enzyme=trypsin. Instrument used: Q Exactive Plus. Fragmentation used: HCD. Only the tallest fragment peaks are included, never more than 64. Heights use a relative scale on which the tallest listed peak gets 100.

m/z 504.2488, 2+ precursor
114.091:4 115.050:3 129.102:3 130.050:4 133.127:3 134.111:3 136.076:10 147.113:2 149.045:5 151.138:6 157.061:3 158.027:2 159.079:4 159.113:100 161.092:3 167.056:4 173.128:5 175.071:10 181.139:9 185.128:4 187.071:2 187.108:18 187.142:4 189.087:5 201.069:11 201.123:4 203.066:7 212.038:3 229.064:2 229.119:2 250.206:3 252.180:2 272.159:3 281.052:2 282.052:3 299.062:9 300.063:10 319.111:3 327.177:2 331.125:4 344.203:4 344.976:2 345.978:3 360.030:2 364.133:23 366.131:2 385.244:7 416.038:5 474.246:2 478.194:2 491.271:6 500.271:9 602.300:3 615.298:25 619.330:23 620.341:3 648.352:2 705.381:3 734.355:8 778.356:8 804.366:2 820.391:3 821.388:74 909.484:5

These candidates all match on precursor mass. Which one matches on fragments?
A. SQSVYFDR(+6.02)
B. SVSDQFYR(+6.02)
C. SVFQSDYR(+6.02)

Answer: B
Matched b and y fragment ions: 1 for A, 7 for B and 4 for C.

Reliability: 0.99
Peak identities:
ion	m/z
a2	159.113
y6	821.388
y4	619.330
b2	187.108
imm Y	136.076
int SD-28	175.071
y1	181.139
y5	734.355
int SD	203.066
y3	491.271
y2	344.203
int SDQ	331.125
y4-17	602.300
y2-17	327.177
y3-17	474.246
int SDQF	478.194
y6-17	804.366